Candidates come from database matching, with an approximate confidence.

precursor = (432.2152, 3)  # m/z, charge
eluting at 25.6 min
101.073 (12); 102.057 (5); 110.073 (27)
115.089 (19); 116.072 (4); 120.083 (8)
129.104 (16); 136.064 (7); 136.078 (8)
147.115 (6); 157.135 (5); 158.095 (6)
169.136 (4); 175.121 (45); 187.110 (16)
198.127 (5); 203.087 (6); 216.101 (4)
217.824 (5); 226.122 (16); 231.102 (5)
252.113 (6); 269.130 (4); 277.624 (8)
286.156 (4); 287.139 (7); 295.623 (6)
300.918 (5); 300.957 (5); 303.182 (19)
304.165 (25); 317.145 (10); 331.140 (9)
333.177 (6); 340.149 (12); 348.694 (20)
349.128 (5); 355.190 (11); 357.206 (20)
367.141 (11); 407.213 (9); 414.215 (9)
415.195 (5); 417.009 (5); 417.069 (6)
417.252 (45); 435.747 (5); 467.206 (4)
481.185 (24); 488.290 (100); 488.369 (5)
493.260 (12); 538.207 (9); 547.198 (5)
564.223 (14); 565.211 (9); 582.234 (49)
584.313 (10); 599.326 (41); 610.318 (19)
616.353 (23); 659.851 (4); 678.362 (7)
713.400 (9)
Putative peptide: DNHNTPQAIER
Certainty: 99%
Chemical formula: C52H83N19O20; Calculated monoisotopic mass: 1293.6062 Da; Precursor error: +13.6 ppm; Intensity explained: 65%; Cleavages seen: 8 of 10; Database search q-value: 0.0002; Protein: GNAT family N-acetyltransferase (RAK27_00005, A0AAW9JWF8); Location: 45-55; Neutral mass: 1293.624 Da; Order not shown by the fragments: D1-H3
Ions assigned:
101.073: immonium Q
102.057: immonium E
110.073: immonium H
158.095: y1-NH3
175.121: y1
198.127: internal-PQ-CO
216.101: internal-NT
226.122: internal-PQ
252.113: internal-NH
286.156: y2-H2O
287.139: y2-NH3
304.165: y2
331.140: b6-H2O++
340.149: b6++
348.694: y6-NH3++
349.128: b3-H2O
357.206: y6++
367.141: b3
417.252: y3
467.206: internal-NHNT
481.185: b4
488.290: y4
564.223: b5-H2O
565.211: b5-NH3
582.234: b5
599.326: y5-NH3
616.353: y5
713.400: y6

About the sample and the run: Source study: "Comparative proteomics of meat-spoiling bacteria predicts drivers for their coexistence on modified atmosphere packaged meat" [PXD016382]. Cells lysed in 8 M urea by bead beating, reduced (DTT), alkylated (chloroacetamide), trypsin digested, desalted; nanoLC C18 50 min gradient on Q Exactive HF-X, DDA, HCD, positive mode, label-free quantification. Recorded for this sample: material: bacterial cells; medium: meat simulation medium; time: exponential growth phase. The proteins underwent trypsin digestion. For these measurements the instrument was Q Exactive HF-X and fragmentation was done by HCD.